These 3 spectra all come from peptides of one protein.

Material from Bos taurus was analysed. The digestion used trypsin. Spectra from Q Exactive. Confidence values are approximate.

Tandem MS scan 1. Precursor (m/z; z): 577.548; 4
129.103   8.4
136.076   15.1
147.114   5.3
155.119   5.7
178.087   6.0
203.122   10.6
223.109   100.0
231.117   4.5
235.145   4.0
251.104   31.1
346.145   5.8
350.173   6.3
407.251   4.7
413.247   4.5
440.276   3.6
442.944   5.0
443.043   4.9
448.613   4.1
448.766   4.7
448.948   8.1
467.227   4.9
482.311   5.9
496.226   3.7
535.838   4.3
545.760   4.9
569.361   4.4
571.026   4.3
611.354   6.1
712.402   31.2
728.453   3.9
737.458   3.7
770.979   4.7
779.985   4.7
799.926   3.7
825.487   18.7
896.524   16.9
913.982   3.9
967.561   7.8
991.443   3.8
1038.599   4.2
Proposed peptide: SYVMDIKDSTEAAAITEHVVK (99%)
Labelled peaks: a2 at 223.109; y6 at 712.402; b2 at 251.104; y7 at 825.487; y8 at 896.524; imm(Y) at 136.076; int. VM-CO at 203.122; y1-H2O at 129.103; y9 at 967.561; b3 at 350.173; y5 at 611.354; y4 at 482.311; int. VMD at 346.145; y1 at 147.114; int. TEHV at 467.227; y8^2 at 448.766; int. VM at 231.117; y7^2 at 413.247; y10 at 1038.599; y17^2 at 913.982; y15^2 at 799.926

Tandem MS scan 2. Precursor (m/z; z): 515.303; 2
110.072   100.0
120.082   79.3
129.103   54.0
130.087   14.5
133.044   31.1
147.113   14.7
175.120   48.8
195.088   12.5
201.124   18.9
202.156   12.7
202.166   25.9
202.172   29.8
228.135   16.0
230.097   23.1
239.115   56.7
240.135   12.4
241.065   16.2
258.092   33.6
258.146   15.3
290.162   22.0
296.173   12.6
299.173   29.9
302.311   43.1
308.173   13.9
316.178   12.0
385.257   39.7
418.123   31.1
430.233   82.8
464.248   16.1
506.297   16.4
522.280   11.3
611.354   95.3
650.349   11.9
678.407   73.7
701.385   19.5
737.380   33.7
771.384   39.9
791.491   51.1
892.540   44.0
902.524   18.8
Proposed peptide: HTLPLVGHR (99%)
Labelled peaks: imm(H) at 110.072; y6 at 678.407; b2 at 239.115; y7 at 791.491; y1 at 175.120; y8 at 892.540; parent-H2O^2 at 506.297

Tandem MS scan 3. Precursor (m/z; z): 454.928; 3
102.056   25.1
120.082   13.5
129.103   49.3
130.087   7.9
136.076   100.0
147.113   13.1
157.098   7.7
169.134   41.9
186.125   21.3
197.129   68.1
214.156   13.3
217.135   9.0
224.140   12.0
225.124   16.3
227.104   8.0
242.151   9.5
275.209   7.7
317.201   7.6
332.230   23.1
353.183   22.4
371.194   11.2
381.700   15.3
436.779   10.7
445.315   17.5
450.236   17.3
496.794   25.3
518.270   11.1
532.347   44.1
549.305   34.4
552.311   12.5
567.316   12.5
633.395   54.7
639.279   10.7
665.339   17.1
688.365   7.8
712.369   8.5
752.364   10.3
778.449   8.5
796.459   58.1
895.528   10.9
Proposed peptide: QLEPVYTSLGKK (99%)
Labelled peaks: imm(Y) at 136.076; int. PV at 197.129; y7 at 796.459; y6 at 633.395; y1-H2O at 129.103; y5 at 532.347; int. PV-CO at 169.134; b5-H2O at 549.305; y9^2 at 496.794; imm(E) at 102.056; y3 at 332.230; b3-H2O at 353.183; int. GK at 186.125; y4 at 445.315; b4-H2O at 450.236; b2-NH3 at 225.124; a2 at 214.156; y1 at 147.113; y10-H2O^2 at 552.311; b5 at 567.316; b2-H2O at 224.140; b3 at 371.194; y8 at 895.528; b2 at 242.151; y7-H2O at 778.449; b6-H2O at 712.369; int. EP at 227.104; y1-NH3 at 130.087; y2 at 275.209; y6^2 at 317.201

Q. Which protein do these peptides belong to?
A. Protein disulfide-isomerase A4 (PDIA4, Q29RV1).

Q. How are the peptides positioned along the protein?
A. SYVMDIKDSTEAAAITEHVVK (370-390), HTLPLVGHR (391-399), QLEPVYTSLGKK (558-569).

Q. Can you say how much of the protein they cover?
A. In residues: 42 of 643, or 7%.